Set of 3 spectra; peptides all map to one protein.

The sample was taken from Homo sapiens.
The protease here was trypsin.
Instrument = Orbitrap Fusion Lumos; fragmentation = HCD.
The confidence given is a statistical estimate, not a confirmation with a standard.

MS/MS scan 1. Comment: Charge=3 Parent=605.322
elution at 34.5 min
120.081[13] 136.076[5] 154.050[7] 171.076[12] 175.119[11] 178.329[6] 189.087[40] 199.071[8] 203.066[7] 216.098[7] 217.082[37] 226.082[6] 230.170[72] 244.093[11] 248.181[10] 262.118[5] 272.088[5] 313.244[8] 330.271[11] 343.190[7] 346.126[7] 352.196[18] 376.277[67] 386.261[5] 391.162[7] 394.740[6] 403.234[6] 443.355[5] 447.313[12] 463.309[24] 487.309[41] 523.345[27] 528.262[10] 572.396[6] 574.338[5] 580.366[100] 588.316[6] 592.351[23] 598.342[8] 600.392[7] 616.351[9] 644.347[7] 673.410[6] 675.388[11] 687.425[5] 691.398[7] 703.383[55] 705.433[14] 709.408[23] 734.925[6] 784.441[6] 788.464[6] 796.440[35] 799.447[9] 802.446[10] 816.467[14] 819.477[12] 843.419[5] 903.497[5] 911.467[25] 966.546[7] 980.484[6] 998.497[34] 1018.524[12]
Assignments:
y1 376.277
y2 523.345
y3 580.366
y4 709.408
y5 796.440
y6 911.467
y7 998.497
y9^2 734.925
y10^2 799.447
b2 217.082
b3 346.126
b4 703.383
b4^2 352.196
b5 816.467
b6 903.497
b7 1018.524
y4-18 691.398
y7-18 980.484
b2-18 199.071
b4-18^2 343.190
a2 189.087
a4 675.388
int. SD 203.066
int. EK(+229.16) 487.309
int. EEK(+229.16)-18 598.342
int. EK(+229.16)I 600.392
int. EEK(+229.16) 616.351
int. K(+229.16)ISD 673.410
int. EK(+229.16)IS 687.425
imm(F) 120.081
cleaved tag 230.170
Proposed peptide: SEEK(+229.16)ISDSEGFK(+229.16)
Probability: 99%

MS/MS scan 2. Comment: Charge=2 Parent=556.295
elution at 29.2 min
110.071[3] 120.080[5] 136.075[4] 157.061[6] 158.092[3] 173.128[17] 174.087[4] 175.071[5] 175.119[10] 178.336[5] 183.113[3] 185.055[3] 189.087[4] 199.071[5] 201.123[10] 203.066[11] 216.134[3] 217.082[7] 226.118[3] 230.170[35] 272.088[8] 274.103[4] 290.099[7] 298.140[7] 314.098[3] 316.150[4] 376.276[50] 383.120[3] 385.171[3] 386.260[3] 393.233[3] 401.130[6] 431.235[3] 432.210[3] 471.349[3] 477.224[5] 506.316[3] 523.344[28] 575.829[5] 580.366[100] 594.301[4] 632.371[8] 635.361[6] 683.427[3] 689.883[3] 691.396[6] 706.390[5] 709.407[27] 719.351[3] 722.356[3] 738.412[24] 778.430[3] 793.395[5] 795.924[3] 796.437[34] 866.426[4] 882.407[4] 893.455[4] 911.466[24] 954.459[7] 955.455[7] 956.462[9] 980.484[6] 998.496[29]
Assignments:
y1 376.276
y2 523.344
y3 580.366
y4 709.407
y5 796.437
y6 911.466
y7 998.496
b2 201.123
b3 316.150
y2-17 506.316
y4-18 691.396
y5-18 778.430
y6-18 893.455
y7-18 980.484
b2-18 183.113
b3-18 298.140
b4-18 385.171
a2 173.128
int. SD-28 175.071
int. SD-18 185.055
int. SE-28 189.087
int. SE-18 199.071
int. SD 203.066
int. SE 217.082
int. SDS-18 272.088
int. SEG 274.103
int. SDS 290.099
imm(F) 120.080
cleaved tag 230.170
Proposed peptide: ISDSEGFK(+229.16)
Probability: 99%

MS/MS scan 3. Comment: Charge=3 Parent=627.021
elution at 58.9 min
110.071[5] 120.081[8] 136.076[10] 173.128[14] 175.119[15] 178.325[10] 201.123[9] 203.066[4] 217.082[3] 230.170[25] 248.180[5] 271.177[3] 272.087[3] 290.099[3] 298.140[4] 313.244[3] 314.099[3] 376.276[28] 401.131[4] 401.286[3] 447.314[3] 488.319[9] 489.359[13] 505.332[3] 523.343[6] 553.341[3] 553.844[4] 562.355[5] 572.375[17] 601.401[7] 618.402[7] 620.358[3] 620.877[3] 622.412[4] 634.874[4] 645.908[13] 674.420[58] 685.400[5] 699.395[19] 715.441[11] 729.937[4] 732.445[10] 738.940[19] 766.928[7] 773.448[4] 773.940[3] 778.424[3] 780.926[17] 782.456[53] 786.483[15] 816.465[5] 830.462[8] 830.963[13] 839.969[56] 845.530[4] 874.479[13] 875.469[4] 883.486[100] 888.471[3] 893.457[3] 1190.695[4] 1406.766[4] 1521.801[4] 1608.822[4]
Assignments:
y1 175.119
y3 401.286
y4 488.319
y5 601.401
y6 715.441
y7 786.483
y8^2 572.375
y9^2 645.908
y10^2 674.420
y11^2 738.940
y12^2 782.456
y13^2 839.969
y14^2 883.486
b2 201.123
y2-17 271.177
y11-18^2 729.937
y12-18^2 773.448
y12-17^2 773.940
y13-18^2 830.963
y14-18^2 874.479
b3-18 298.140
a2 173.128
int. SD 203.066
int. SE 217.082
int. SDS-18 272.087
int. SDS 290.099
int. FK(+229.16) 505.332
int. GFK(+229.16) 562.355
imm(F) 120.081
cleaved tag 230.170
Proposed peptide: ISDSEGFK(+229.16)ANLSLLR
Probability: 99%

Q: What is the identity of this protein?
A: Splicing factor, proline- and glutamine-rich (SFPQ, P23246).

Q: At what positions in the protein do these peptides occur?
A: SEEKISDSEGFK (268-279), ISDSEGFK (272-279), ISDSEGFKANLSLLR (272-286).

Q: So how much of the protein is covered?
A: A total of 19 of 707 residues (3%).